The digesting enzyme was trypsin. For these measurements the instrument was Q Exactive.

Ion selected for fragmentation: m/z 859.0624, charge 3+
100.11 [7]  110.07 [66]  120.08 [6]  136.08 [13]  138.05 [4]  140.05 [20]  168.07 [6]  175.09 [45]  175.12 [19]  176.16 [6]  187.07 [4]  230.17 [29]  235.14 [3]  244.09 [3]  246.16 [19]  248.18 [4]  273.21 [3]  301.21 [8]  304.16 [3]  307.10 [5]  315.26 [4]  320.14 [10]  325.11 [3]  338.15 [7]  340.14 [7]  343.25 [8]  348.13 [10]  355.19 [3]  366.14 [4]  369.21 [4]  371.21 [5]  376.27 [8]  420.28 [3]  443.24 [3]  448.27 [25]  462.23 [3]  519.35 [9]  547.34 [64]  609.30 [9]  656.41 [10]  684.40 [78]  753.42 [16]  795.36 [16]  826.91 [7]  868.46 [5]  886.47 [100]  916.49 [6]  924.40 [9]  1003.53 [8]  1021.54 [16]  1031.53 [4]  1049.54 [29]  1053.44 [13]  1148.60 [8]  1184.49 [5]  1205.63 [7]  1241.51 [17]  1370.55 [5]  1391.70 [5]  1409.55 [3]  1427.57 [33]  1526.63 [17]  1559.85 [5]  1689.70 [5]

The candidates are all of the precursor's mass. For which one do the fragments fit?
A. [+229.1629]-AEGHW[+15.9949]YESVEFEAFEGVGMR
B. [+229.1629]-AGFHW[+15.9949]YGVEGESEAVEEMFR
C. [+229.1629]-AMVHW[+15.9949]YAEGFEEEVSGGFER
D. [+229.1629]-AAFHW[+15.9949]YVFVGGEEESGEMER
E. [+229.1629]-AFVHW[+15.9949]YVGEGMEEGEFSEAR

Candidate E, [+229.1629]-AFVHW[+15.9949]YVGEGMEEGEFSEAR. A count of matched b and y ions gives 2 for A, 2 for B, 3 for C, 3 for D and 22 for E.

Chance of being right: 90%
Peak assignments: [(110.07, "imm H"), (120.08, "imm F"), (136.08, "imm Y"), (175.12, "y1"), (187.07, "internal GE"), (230.17, "cleaved tag"), (244.09, "internal GEG"), (246.16, "y2"), (273.21, "a1"), (301.21, "b1"), (338.15, "internal W[+15.9949]Y-28"), (340.14, "internal HW[+15.9949]"), (366.14, "internal W[+15.9949]Y"), (420.28, "a2"), (448.27, "b2"), (462.23, "y4"), (519.35, "a3"), (547.34, "b3"), (609.30, "y5"), (656.41, "a4"), (684.40, "b4"), (795.36, "y7"), (868.46, "b5-18"), (886.47, "b5"), (924.40, "y8"), (1021.54, "a6"), (1031.53, "b6-18"), (1049.54, "b6"), (1053.44, "y9"), (1148.60, "b7"), (1184.49, "y10"), (1205.63, "b8"), (1241.51, "y11"), (1370.55, "y12"), (1391.70, "b10"), (1409.55, "y13-18"), (1427.57, "y13"), (1526.63, "y14"), (1689.70, "y15")]